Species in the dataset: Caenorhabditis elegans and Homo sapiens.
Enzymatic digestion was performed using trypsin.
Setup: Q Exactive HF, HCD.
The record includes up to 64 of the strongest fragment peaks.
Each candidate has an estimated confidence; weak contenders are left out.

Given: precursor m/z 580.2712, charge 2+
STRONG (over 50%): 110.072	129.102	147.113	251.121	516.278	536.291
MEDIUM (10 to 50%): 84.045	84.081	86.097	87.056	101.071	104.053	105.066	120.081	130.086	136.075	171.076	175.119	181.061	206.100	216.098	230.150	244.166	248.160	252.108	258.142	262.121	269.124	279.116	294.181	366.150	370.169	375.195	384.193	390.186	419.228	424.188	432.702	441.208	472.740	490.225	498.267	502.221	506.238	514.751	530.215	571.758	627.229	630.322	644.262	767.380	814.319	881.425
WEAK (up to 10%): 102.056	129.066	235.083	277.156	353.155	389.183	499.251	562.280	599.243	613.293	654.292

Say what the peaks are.
147.113 [y1], 248.160 [y2], 419.228 [y4], 516.278 [y5], 630.322 [y6], 767.380 [y7], 384.193 [y7++], 881.425 [y8], 514.751 [y9++], 279.116 [b2], 530.215 [b4], 644.262 [b5], 129.102 [y1-H2O], 130.086 [y1-NH3], 230.150 [y2-H2O], 498.267 [y5-H2O], 499.251 [y5-NH3], 613.293 [y6-NH3], 432.702 [y8-NH3++], 506.238 [y9-NH3++], 627.229 [b5-NH3], 251.121 [a2], 502.221 [a4], 571.758 [precursor-NH3++], 216.098 [internal-NT], 252.108 [internal-NH], 262.121 [internal-FN], 269.124 [internal-NPG], 366.150 [internal-NHN], 370.169 [internal-PGNT], 84.081 [Imm-K-NH3], 87.056 [Imm-N], 104.053 [Imm-M], 110.072 [Imm-H], 120.081 [Imm-F]

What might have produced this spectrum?
MFNHNPGNTK - almost certain, 99%

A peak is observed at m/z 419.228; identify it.
It is y4 at m/z 419.228: the last 4 residues (GNTK), charge 1+.

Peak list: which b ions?
b2, b4 and b5.

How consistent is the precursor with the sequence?
Error in ppm: +3.3 (calculated m/z 580.2693).

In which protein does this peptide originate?
MD-2-related lipid-recognition domain-containing protein (C17F4.7, Q9BKP8, Caenorhabditis elegans), residues 163 to 172.